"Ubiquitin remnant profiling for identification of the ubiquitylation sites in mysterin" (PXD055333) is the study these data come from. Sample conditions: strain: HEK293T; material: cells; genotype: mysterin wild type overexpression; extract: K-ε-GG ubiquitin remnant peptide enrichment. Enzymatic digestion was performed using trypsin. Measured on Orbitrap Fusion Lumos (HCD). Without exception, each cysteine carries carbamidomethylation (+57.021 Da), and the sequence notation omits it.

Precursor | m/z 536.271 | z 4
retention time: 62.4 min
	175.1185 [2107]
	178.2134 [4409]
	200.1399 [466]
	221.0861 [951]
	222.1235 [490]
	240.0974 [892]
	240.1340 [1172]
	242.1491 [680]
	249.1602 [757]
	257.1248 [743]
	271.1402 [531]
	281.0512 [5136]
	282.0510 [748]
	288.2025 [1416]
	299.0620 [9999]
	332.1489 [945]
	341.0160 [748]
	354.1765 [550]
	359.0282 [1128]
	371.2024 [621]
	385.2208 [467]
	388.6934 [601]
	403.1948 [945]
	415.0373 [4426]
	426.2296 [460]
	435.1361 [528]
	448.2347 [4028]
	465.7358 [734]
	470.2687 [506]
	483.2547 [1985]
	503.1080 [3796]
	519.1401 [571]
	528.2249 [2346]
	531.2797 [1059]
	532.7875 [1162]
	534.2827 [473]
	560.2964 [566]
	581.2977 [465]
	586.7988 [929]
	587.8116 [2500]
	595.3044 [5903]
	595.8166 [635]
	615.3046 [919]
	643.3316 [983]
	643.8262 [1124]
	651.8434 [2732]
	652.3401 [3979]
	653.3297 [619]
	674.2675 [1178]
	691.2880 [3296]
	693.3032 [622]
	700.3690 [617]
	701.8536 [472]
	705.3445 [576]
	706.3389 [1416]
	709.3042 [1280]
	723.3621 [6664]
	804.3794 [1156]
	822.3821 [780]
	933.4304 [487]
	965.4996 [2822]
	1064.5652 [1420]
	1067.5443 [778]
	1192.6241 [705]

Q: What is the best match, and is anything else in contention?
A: EKQCYLQQVK[GG]QFCIR (prob. 99%)

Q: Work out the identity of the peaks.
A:
m/z 175.1185: y1
m/z 288.2025: y2
m/z 448.2347: y3
m/z 595.3044: y4
m/z 723.3621: y5
m/z 965.4996: y6
m/z 483.2547: y6++
m/z 1064.5652: y7
m/z 532.7875: y7++
m/z 1192.6241: y8
m/z 709.3042: b5
m/z 822.3821: b6
m/z 706.3389: y5-NH3
m/z 652.3401: y9-NH3++
m/z 240.1340: b2-H2O
m/z 528.2249: b4-H2O
m/z 691.2880: b5-H2O
m/z 804.3794: b6-H2O
m/z 701.8536: b10-NH3++
m/z 242.1491: int. LQ
m/z 257.1248: int. QQ
m/z 371.2024: int. K[GG]Q

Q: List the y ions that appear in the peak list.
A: y1, y2, y3, y4, y5, y6, y7 and y8.